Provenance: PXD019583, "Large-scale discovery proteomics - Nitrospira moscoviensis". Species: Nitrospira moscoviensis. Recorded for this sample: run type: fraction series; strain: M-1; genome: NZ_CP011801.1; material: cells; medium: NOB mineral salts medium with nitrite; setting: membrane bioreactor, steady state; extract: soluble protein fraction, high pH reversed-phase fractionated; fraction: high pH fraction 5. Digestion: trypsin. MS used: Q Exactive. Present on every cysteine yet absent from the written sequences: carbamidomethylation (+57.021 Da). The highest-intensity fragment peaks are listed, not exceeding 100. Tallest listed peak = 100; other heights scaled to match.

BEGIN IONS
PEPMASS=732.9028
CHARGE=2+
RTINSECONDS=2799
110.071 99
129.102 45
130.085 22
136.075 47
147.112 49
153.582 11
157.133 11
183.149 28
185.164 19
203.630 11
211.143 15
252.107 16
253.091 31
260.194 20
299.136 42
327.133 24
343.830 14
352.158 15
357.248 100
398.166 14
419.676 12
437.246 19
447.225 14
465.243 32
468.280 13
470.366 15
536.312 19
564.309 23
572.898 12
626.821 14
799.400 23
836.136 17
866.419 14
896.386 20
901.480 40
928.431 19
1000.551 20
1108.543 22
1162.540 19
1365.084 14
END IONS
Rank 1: VLDHVSQSLEPLK
P(correct): 0.99
Chemical formula: C65H109N17O21
Monoisotopic mass: 1463.7984 Da
Backbone bonds with an ion: 7 of 12
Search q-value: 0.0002
Neutral mass: 1463.791 Da
Order taken from the database: V1-L2, D3-H4, S6-S8, L9-E10
Peaks accounted for: y1 +K 147.112, y2 +L 260.194, y3 +P 357.248, y8 901.480, y9 +V 1000.551, y11^2 +DH 626.821, b4 465.243, b5 +V 564.309, b8 +SQS 866.419, b10 +LE 1108.543, y1-H2O 129.102, y1-NH3 130.085, y4-H2O 468.280, b4-H2O 447.225, a2 185.164, a4 437.246, a5 536.312, internal PL-CO 183.149, internal PL 211.143, internal DH 253.091, internal DHV 352.158, imm. H 110.071